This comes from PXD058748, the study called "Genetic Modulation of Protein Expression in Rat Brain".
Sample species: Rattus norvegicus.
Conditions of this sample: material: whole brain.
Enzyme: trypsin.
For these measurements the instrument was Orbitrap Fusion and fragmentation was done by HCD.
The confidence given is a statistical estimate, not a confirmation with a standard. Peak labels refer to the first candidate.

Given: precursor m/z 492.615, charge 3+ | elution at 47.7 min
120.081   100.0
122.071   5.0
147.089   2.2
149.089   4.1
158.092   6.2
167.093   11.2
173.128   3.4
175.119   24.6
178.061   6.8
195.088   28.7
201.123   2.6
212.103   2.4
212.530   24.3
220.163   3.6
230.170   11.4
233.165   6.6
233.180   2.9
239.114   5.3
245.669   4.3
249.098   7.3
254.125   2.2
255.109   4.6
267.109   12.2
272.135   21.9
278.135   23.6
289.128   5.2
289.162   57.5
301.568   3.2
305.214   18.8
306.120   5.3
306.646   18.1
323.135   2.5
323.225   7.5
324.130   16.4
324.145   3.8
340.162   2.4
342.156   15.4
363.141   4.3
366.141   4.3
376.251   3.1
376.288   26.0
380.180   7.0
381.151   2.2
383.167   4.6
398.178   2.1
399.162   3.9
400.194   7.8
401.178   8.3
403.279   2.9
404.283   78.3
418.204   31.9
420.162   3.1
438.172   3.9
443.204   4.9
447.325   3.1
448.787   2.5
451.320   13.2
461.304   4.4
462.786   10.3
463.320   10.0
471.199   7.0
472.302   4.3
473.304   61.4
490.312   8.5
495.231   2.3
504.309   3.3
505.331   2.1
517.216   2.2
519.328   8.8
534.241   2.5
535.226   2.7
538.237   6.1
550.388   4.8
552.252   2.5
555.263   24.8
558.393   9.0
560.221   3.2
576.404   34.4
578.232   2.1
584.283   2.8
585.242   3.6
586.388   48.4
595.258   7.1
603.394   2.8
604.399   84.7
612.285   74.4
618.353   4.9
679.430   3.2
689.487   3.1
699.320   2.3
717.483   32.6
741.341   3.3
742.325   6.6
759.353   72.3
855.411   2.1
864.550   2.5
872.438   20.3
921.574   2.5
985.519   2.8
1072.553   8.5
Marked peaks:
- imm F, 120.081
- y1-NH3, 158.092
- int(GH-CO), 167.093
- int(SI-CO), 173.128
- y1, 175.119
- int(GH), 195.088
- int(SI), 201.123
- int(HE-CO), 239.114
- int(HE-H2O), 249.098
- int(HE), 267.109
- y2-NH3, 272.135
- y4 2+, 278.135
- y2, 289.162
- tag ion, 305.214
- int(GHE-H2O), 306.120
- y5 2+, 306.646
- int(GHE), 324.130
- int(FGH), 342.156
- int(HEN-H2O), 363.141
- a1, 376.288
- y6 2+, 380.180
- int(HEN), 381.151
- y3-H2O, 400.194
- y3-NH3, 401.178
- b1, 404.283
- y3, 418.204
- int(GHEN), 438.172
- a2, 463.320
- int(FGHE), 471.199
- b2-H2O, 473.304
- y4-NH3, 538.237
- y4, 555.263
- a3, 576.404
- b3-H2O, 586.388
- y5-NH3, 595.258
- b3, 604.399
- y5, 612.285
- a4, 689.487
- b4, 717.483
- y6-H2O, 741.341
- y6-NH3, 742.325
- y6, 759.353
- y7-NH3, 855.411
- b5, 864.550
- y7, 872.438
- b6, 921.574
- y8, 985.519
- y9, 1072.553
Best hit: [TMTpro]-VSILFGHENR
Estimated confidence: secure, 99%
Not ruled out: n/a
Modifications: a TMTpro tag on the N-terminus | Calculated monoisotopic mass: 1474.8217 Da | Bonds covered: 9 of 9 | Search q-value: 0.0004 | Species: Rattus norvegicus | Measured neutral mass: 1474.823 Da | Order not fixed by the main ion series: none